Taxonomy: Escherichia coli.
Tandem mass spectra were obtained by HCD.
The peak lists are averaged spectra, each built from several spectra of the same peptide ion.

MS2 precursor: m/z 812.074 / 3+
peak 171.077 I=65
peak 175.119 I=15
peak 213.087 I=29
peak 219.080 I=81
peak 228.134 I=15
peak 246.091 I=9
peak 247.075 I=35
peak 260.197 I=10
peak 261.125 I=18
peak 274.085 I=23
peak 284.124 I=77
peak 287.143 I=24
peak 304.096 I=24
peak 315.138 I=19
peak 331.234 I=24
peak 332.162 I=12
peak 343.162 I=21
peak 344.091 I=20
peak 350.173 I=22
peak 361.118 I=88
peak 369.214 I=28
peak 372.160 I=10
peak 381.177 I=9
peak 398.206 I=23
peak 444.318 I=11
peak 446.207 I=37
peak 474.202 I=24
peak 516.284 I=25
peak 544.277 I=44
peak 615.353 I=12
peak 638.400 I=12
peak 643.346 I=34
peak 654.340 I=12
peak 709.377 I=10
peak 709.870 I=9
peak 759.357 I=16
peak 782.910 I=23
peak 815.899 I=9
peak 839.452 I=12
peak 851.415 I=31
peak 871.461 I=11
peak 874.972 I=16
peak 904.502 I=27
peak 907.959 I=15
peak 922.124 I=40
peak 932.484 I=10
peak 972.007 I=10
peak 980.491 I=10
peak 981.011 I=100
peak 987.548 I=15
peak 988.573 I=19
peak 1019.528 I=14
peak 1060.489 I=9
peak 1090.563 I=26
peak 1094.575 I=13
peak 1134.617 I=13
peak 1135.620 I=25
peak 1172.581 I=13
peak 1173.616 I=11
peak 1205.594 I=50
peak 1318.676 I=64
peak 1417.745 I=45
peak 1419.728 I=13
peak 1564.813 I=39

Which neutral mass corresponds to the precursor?
2433.200 Da; that is (m/z − 1.00728) times 3.

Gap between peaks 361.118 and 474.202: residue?
Observed difference: 113.084. Matching residue: leucine or isoleucine (L/I). Residue mass: 113.084.

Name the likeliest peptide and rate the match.
1) DMGGLPDALFVIDADHEH(cam)IAIK - fairly high
2) DMGGLPDALFVIDADH(cam)EHIAIK - very low
Positional isomers that this scan does not fully resolve.

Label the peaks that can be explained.
260.197 (y2), 331.234 (y3), 444.318 (y4), 638.400 (y5), 904.502 (y7), 1019.528 (y8), 1090.563 (y9), 1205.594 (y10), 1318.676 (y11), 1417.745 (y12), 709.377 (y12++), 1564.813 (y13), 782.910 (y13++), 839.452 (y14++), 874.972 (y15++), 932.484 (y16++), 981.011 (y17++), 1094.575 (y20++), 247.075 (b2), 304.096 (b3), 361.118 (b4), 474.202 (b5), 972.007 (y17-H2O++), 219.080 (a2), 446.207 (a5), 213.087 (PD internal), 228.134 (GGL internal), 246.091 (MGG internal), 284.124 (PDA internal), 544.277 (PDALF internal), 643.346 (PDALFV internal), 709.870 (y12++ isotope)

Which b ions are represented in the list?
b2, b3, b4 and b5.

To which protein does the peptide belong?
Small ribosomal subunit protein uS2 (rpsB, P0A7V0), residues 153 to 174.

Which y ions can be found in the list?
y2, y3, y4, y5, y7, y8, y9, y10, y11, y12, y13, y14, y15, y16, y17 and y20.

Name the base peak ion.
That peak, m/z 981.011, is y17++: the last 17 residues (PDALFVIDADHEHIAIK), charge 2+.